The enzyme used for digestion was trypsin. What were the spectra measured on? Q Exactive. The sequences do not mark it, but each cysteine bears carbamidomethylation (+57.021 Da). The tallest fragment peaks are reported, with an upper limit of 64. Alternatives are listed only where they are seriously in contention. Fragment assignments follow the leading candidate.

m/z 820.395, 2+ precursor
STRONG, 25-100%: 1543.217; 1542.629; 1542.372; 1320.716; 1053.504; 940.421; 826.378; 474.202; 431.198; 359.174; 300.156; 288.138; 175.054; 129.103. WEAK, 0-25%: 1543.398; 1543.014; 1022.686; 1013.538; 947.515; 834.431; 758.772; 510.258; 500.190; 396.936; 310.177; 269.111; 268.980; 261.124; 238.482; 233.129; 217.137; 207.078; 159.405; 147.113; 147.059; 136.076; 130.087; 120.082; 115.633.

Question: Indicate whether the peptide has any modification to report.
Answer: Yes. The peptide carries the following: carbamylation on the N-terminus.

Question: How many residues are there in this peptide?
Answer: Residues: 14.

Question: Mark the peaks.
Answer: [(147.113, "y1"), (310.177, "y2"), (510.258, "y4"), (826.378, "y7"), (940.421, "y8"), (1053.504, "y9"), (175.054, "b1"), (288.138, "b2"), (359.174, "b3"), (474.202, "b4"), (129.103, "y1-H2O"), (130.087, "y1-NH3"), (147.059, "a1"), (300.156, "internal-IAD"), (136.076, "Y immonium")]

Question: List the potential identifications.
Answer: [Carbamyl]-MIADLLNGMQAEYK (highly likely, 90%)